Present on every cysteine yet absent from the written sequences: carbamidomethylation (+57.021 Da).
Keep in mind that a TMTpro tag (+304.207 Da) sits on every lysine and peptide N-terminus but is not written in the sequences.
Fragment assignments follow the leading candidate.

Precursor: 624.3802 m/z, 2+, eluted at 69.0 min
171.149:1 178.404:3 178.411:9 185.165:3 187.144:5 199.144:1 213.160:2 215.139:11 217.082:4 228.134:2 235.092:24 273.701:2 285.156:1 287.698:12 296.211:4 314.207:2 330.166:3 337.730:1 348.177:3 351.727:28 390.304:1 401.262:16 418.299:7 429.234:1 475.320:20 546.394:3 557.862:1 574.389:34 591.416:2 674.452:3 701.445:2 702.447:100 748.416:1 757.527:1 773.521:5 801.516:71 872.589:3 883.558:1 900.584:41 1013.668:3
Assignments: 235.092 (y2), 348.177 (y3), 418.299 (b1), 475.320 (b2), 574.389 (b3), 702.447 (b4), 801.516 (b5), 900.584 (b6), 1013.668 (b7), 217.082 (y2-H2O), 330.166 (y3-H2O), 429.234 (y4-H2O), 883.558 (b6-NH3), 390.304 (a1), 546.394 (a3), 674.452 (a4), 773.521 (a5), 872.589 (a6), 171.149 (internal VV-CO), 185.165 (internal VI-CO), 187.144 (internal IT-CO), 199.144 (internal VV), 213.160 (internal VI), 215.139 (internal IT), 228.134 (internal VQ), 285.156 (internal GVQ), 314.207 (internal VIT)
ID: LGVQVVITD
Confidence: 99%
Also possible: n/a
Elemental formula: C50[13C]7H99N11[15N]2O17
Error: +0.1 ppm
Intensity explained: 81%
Bond coverage: 7 of 8
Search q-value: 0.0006
Protein match: T-complex protein 1 subunit alpha (TCP1, P17987)
Species: Homo sapiens
Measured neutral mass: 1246.746 Da
Specificity: one end was not made by the enzyme

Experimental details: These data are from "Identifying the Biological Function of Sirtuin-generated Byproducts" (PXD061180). The sample material stems from Homo sapiens. The sample: strain: HCT116; material: cell lysate; extract: soluble fraction after 48-58 °C heat gradient; multiplexed treatments: water control, O-acetyl-ADP-ribose, ADP-ribose, nicotinamide, NAD, AMP (1 mM each). Enzyme used for proteolysis: trypsin. The instrument in this experiment was Orbitrap Fusion Lumos; ions were fragmented by HCD.